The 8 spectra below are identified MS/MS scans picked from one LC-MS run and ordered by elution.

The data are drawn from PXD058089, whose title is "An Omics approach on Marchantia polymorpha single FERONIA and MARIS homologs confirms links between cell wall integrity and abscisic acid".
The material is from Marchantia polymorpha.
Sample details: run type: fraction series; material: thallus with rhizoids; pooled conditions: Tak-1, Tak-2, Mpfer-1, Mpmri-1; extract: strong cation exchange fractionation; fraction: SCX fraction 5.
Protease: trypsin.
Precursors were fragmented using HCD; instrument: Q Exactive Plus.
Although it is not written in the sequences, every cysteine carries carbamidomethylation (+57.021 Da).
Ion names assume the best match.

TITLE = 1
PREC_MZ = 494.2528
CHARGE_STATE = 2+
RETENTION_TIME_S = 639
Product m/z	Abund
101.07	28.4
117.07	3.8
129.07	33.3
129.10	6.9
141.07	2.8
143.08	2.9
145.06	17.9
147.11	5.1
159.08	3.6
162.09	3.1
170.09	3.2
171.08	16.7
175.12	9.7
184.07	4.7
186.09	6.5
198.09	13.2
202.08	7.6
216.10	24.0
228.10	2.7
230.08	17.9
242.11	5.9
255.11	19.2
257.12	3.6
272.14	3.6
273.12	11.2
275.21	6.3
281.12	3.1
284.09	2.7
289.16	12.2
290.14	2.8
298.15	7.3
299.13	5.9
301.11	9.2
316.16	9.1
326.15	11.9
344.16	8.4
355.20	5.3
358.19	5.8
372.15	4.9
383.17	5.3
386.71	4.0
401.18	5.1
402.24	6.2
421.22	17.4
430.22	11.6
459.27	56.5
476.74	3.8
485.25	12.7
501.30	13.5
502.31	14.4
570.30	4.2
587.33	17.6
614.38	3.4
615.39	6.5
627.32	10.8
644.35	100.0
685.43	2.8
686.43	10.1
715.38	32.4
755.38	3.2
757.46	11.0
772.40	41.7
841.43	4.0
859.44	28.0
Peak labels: 175.12 y1 +R; 289.16 y2 +N; 402.24 y3 +L; 459.27 y4 +G; 587.33 y5 +Q; 644.35 y6 +G; 715.38 y7 +A; 358.19 y7++; 772.40 y8 +G; 386.71 y8++; 859.44 y9 +S; 430.22 y9++; 129.07 b2 +GA; 216.10 b3 +S; 273.12 b4 +G; 344.16 b5 +A; 401.18 b6 +G; 272.14 y2-NH3; 570.30 y5-NH3; 627.32 y6-NH3; 755.38 y8-NH3; 841.43 y9-H2O; 421.22 y9-H2O++; 198.09 b3-H2O; 255.11 b4-H2O; 326.15 b5-H2O; 383.17 b6-H2O; 101.07 a2; 316.16 a5; 485.25 p-H2O++; 117.07 internal-SG-CO; 141.07 internal-AS-H2O; 145.06 internal-SG; 159.08 internal-AS; 186.09 internal-GQ; 257.12 internal-AGQ
Peptide call: GASGAGQGLNR (very high)
PTMs: none
Looks chimeric with: NDAALPEKK, charge 2, m/z 493.27; its peaks: 147.11 y1; 230.08 b2; 275.21 y2; 301.11 b3; 372.15 b4; 501.30 y4; 614.38 y5; 685.43 y6

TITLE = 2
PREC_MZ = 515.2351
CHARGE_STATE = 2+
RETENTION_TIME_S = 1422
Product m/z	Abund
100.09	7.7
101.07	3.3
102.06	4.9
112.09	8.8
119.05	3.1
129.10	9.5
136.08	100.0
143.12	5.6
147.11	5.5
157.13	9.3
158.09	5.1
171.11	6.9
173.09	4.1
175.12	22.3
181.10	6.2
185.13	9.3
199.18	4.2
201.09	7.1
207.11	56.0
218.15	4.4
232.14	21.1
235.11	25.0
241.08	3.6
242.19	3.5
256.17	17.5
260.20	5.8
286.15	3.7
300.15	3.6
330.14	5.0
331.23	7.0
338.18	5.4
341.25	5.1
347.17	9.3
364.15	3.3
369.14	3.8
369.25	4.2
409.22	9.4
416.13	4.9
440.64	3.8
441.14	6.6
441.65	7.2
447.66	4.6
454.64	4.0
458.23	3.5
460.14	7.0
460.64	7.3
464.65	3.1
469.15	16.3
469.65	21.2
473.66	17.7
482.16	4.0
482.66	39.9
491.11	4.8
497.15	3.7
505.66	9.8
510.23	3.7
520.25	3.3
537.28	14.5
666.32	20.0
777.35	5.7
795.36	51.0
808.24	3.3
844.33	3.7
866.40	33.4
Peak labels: 175.12 y1 +R; 338.18 y2 +Y; 409.22 y3 +A; 537.28 y4 +Q; 666.32 y5 +E; 795.36 y6 +E; 866.40 y7 +A; 235.11 b2 +YA; 364.15 b3 +E; 158.09 y1-NH3; 520.25 y4-NH3; 777.35 y6-H2O; 207.11 a2; 173.09 internal-AE-CO; 201.09 internal-AE; 101.07 Q immonium; 102.06 E immonium; 112.09 R-NH3 immonium; 136.08 Y immonium
Peptide call: YAEEQAYR (very high)
PTMs: none

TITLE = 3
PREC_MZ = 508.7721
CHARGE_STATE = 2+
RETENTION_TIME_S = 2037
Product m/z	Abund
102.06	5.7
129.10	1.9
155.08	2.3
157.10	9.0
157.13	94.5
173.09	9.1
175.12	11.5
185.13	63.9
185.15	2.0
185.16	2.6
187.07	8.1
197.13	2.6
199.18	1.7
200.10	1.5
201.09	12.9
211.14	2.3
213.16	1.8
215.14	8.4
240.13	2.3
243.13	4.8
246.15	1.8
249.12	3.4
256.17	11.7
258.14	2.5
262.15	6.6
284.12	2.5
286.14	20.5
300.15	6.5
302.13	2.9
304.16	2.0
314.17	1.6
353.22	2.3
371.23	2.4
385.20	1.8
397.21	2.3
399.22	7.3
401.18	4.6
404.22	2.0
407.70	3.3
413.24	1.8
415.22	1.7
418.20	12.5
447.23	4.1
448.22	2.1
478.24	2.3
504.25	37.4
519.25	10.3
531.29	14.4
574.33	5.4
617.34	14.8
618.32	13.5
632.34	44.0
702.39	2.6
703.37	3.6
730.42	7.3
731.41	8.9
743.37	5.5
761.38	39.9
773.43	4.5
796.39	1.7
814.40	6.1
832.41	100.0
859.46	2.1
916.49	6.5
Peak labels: 175.12 y1 +R; 304.16 y2 +E; 418.20 y3 +N; 531.29 y4 +I; 632.34 y5 +T; 761.38 y6 +E; 832.41 y7 +A; 185.13 b2 +AL; 256.17 b3 +A; 385.20 b4 +E; 401.18 y3-NH3; 743.37 y6-H2O; 814.40 y7-H2O; 407.70 y7-H2O++; 157.13 a2; 173.09 internal-AE-CO; 197.13 internal-TI-H2O; 201.09 internal-AE; 215.14 internal-TI; 284.12 internal-AET-H2O; 302.13 internal-AET; 314.17 internal-LAE; 415.22 internal-LAET; 102.06 E immonium
Peptide call: ALAETINER (very high)
PTMs: none

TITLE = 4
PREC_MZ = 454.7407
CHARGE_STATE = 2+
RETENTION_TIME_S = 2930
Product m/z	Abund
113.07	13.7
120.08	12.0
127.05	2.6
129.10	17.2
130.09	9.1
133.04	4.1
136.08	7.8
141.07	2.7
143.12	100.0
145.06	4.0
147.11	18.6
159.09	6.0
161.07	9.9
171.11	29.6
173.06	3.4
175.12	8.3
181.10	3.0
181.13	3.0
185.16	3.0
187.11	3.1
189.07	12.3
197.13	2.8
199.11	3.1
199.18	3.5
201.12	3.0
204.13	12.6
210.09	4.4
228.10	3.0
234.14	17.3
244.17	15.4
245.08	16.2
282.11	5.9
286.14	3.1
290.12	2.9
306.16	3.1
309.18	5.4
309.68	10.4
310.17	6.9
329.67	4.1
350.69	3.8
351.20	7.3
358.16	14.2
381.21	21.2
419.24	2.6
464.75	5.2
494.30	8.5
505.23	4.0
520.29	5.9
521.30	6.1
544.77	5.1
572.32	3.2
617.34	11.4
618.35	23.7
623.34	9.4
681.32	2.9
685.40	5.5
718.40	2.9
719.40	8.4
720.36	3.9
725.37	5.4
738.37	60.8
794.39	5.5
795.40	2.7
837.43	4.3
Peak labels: 147.11 y1 +K; 234.14 y2 +S; 381.21 y3 +F; 494.30 y4 +I; 623.34 y5 +E; 738.37 y6 +D; 837.43 y7 +V; 171.11 b2 +AV; 286.14 b3 +D; 129.10 y1-H2O; 130.09 y1-NH3; 720.36 y6-H2O; 143.12 a2; 245.08 internal-DE; 358.16 internal-DEI; 505.23 internal-DEIF; 120.08 F immonium
Peptide call: AVDEIFSK (very high)
PTMs: none

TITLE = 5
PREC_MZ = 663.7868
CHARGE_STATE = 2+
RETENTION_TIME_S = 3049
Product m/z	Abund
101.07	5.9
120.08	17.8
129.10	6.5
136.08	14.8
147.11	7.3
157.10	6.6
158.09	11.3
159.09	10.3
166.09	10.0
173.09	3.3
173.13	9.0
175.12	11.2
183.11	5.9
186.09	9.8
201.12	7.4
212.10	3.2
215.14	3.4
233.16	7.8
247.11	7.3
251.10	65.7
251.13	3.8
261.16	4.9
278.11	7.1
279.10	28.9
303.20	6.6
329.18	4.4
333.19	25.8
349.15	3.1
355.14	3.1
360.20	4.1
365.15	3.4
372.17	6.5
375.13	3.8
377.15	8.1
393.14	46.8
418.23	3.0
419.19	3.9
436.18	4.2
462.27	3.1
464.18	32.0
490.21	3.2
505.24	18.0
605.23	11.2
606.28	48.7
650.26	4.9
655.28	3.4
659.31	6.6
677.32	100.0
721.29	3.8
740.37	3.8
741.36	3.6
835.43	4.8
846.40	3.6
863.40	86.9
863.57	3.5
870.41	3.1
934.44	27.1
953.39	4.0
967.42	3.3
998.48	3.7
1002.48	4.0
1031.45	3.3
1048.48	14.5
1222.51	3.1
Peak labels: 175.12 y1 +R; 333.19 y3 +AS; 505.24 y5 +GD; 606.28 y6 +T; 677.32 y7 +A; 863.40 y8 +W; 934.44 y9 +A; 1048.48 y10 +N; 279.10 b2 +DY; 393.14 b3 +N; 464.18 b4 +A; 650.26 b5 +W; 721.29 b6 +A; 158.09 y1-NH3; 659.31 y7-H2O; 1031.45 y10-NH3; 375.13 b3-H2O; 251.10 a2; 365.15 a3; 436.18 a4; 655.28 p-NH3++; 173.09 internal-AT; 186.09 internal-NA; 278.11 internal-YN; 372.17 internal-NAW; 136.08 Y immonium; 159.09 W immonium
Peptide call: DYNAWATGDASR (very high)
PTMs: none

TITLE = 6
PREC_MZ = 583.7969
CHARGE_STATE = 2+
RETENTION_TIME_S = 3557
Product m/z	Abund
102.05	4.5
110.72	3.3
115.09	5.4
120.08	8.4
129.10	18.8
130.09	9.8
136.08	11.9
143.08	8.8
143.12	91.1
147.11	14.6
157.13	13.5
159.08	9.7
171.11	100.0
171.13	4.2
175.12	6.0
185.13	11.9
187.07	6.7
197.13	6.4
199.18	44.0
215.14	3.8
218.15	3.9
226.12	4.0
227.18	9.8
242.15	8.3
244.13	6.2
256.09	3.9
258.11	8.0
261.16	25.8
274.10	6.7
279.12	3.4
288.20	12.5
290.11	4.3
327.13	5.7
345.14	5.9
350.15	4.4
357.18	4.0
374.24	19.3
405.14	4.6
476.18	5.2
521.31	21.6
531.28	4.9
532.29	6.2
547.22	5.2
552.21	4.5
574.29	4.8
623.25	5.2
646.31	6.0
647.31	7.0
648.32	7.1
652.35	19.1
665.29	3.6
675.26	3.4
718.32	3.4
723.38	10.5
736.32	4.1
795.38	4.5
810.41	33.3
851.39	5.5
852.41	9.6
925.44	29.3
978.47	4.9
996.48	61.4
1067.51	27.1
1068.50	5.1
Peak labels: 147.11 y1 +K; 261.16 y2 +N; 374.24 y3 +L; 521.31 y4 +F; 652.35 y5 +M; 723.38 y6 +A; 810.41 y7 +S; 925.44 y8 +D; 996.48 y9 +A; 1067.51 y10 +A; 171.11 b2 +VA; 242.15 b3 +A; 357.18 b4 +D; 129.10 y1-H2O; 130.09 y1-NH3; 244.13 y2-NH3; 978.47 y9-H2O; 143.12 a2; 115.09 internal-AA-CO; 143.08 internal-AA; 159.08 internal-SA; 187.07 internal-AD; 256.09 internal-ADS-H2O; 258.11 internal-AAD; 274.10 internal-ADS; 279.12 internal-MF; 290.11 internal-SAM; 345.14 internal-AADS; 350.15 internal-AMF; 405.14 internal-DSAM; 120.08 F immonium
Peptide call: VAADSAMFLNK (very high)
PTMs: none

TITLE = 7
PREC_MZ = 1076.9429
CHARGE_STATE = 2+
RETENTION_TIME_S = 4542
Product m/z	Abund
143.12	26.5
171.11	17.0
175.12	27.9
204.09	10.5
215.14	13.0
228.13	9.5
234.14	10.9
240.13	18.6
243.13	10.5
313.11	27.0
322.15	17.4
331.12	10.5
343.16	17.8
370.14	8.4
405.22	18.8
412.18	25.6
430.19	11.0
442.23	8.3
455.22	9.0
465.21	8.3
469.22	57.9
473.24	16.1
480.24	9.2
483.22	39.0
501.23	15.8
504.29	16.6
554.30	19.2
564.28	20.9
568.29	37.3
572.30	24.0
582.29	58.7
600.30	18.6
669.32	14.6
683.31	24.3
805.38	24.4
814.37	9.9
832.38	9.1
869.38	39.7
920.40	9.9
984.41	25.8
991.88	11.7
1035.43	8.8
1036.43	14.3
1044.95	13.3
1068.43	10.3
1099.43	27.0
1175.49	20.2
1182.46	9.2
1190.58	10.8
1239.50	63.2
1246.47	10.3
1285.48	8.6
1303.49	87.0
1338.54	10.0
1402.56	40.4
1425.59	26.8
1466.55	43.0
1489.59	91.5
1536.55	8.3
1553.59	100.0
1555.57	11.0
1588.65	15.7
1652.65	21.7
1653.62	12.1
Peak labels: 175.12 y1 +R; 322.15 y2 +M[Oxidation]; 469.22 y3 +F; 568.29 y4 +V; 683.31 y5 +D; 869.38 y7 +GE; 984.41 y8 +D; 1099.43 y9 +D; 1246.47 y10 +M[Oxidation]; 1303.49 y11 +G; 1466.55 y12 +Y; 1553.59 y13 +S; 1652.65 y14 +V; 171.11 b2 +GI; 228.13 b3 +G; 343.16 b4 +D; 501.23 b6 +GT; 600.30 b7 +V; 405.22 y3-CH4SO; 504.29 y4-CH4SO; 805.38 y7-CH4SO; 1035.43 y9-CH4SO; 1239.50 y11-CH4SO; 1285.48 y11-H2O; 1402.56 y12-CH4SO; 1489.59 y13-CH4SO; 1536.55 y13-NH3; 1588.65 y14-CH4SO; 483.22 b6-H2O; 582.29 b7-H2O; 669.32 b8-H2O; 832.38 b9-H2O; 1036.43 b11-H2O; 143.12 a2; 473.24 a6; 572.30 a7; 1044.95 p-CH4SO++; 1068.43 p-NH3++; 331.12 internal-GDGT
Peptide call: GIGDGTVSYGM[Oxidation]DDGEDVFM[Oxidation]R (very high)
PTMs: oxidation on M11 and oxidation on M19

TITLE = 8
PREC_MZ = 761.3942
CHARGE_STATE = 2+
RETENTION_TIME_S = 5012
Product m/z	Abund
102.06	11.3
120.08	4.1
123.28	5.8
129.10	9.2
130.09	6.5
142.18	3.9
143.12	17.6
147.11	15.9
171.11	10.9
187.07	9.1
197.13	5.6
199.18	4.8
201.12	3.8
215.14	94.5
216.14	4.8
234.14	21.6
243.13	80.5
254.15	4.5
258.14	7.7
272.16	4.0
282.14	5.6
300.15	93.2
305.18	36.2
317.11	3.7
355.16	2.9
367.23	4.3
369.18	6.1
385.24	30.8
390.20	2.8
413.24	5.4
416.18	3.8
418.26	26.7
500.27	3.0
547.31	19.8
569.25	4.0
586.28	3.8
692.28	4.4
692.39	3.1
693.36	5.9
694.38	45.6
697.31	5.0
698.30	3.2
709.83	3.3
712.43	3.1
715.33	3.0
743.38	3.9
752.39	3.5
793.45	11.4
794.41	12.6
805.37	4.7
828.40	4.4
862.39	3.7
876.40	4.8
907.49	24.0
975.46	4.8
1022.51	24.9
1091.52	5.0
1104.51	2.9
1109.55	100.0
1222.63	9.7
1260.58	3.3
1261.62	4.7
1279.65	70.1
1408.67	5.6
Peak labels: 147.11 y1 +K; 234.14 y2 +S; 305.18 y3 +A; 418.26 y4 +I; 547.31 y5 +E; 694.38 y6 +F; 793.45 y7 +V; 907.49 y8 +N; 1022.51 y9 +D; 1109.55 y10 +S; 1222.63 y11 +L; 1279.65 y12 +G; 243.13 b2 +LE; 300.15 b3 +G; 413.24 b4 +L; 500.27 b5 +S; 828.40 b8 +DNV; 1104.51 b10 +FE; 129.10 y1-H2O; 130.09 y1-NH3; 216.14 y2-H2O; 282.14 b3-H2O; 215.14 a2; 272.16 a3; 385.24 a4; 752.39 p-H2O++; 143.12 internal-GL-CO; 171.11 internal-GL; 187.07 internal-EG; 201.12 internal-LS; 258.14 internal-GLS; 317.11 internal-SDN; 390.20 internal-FEI; 416.18 internal-SDNV; 102.06 E immonium; 120.08 F immonium
Peptide call: LEGLSDNVFEIASK (very high)
PTMs: none